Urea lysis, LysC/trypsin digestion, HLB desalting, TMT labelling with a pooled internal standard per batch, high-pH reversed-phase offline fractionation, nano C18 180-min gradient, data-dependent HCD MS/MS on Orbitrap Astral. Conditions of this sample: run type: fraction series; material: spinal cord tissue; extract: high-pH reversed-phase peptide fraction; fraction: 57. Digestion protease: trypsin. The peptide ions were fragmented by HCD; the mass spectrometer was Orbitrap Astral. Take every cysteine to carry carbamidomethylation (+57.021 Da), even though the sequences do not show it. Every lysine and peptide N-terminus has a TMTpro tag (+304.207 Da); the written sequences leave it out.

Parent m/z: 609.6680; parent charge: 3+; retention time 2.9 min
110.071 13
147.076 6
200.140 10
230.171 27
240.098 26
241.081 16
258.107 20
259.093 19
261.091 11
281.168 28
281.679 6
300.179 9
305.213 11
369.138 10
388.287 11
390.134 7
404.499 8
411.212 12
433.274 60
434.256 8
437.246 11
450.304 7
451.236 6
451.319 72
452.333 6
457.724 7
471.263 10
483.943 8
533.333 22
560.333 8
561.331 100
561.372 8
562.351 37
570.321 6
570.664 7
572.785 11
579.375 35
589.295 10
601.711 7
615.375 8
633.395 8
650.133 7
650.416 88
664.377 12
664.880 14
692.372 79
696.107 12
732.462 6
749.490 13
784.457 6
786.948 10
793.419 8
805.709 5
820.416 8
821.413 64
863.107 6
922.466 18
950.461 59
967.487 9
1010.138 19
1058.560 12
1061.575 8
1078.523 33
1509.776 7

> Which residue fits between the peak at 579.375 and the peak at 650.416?
gap=71.041; residue=alanine (A); residue mass=71.037

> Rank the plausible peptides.
QQMEEQVAQK (firm)

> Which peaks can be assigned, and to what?
int(EQ-H2O) (240.098) | int(EE-H2O) (241.081) | int(EQ) (258.107) | int(EE) (259.093) | int(ME) (261.091) | y2-NH3(2+) (281.679) | tag ion (305.213) | int(MEE) (390.134) | b1 (433.274) | y1 (451.319) | a2 (533.333) | b2 (561.331) | y2-H2O (561.372) | y2-NH3 (562.351) | y2 (579.375) | y3-NH3 (633.395) | y3 (650.416) | a3 (664.377) | b3 (692.372) | y4-NH3 (732.462) | y4 (749.490) | a4 (793.419) | b4 (821.413) | a5 (922.466) | b5 (950.461) | b6 (1078.523)

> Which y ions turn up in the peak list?
y1, y2, y3 and y4.

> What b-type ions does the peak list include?
b1, b2, b3, b4, b5 and b6.

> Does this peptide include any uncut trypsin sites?
No, none.

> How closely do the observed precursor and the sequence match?
Expected m/z 609.6691; deviation -1.7 ppm.